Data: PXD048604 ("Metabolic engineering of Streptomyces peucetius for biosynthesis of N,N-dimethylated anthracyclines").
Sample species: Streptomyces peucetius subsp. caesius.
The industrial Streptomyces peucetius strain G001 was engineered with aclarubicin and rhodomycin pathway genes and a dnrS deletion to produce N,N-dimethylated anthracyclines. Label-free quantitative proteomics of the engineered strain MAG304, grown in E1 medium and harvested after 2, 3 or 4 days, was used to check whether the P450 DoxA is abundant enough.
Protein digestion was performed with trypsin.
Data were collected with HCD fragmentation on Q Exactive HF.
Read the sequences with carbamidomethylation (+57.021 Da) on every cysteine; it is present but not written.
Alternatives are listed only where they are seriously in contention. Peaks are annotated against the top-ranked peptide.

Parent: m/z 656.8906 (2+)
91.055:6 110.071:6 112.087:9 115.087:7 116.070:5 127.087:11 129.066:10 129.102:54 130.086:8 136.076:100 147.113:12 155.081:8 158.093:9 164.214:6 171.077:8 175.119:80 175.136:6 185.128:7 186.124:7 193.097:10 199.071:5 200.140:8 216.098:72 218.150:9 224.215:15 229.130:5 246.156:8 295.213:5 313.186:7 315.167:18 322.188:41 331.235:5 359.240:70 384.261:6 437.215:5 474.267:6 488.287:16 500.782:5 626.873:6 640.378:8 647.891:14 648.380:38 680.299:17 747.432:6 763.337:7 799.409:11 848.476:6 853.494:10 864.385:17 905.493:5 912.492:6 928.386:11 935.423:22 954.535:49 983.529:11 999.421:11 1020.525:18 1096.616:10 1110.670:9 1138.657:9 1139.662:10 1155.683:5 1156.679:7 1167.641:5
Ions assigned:
ion	m/z
y1+	175.119
y2+	246.156
y3+	359.240
y4+	474.267
y9++	500.782
b2+	200.140
b4+	384.261
b9+	954.535
b11+	1138.657
y1-NH3+	158.093
y2-NH3+	229.130
y7-NH3+	799.409
y8-NH3+	912.492
y9-NH3+	983.529
y10-NH3+	1096.616
y11-NH3+	1167.641
b3-H2O+	295.213
a11+	1110.670
parent-NH3++	648.380
R-NH3 immonium	112.087
b11+ iso1	1139.662
Best hit: KALALGREDLAR
How sure: near certain
Formula: C56H101N19O17 | Bonds covered: 7 of 11 | Order not fixed by the main ion series: K1-A2, L5-E8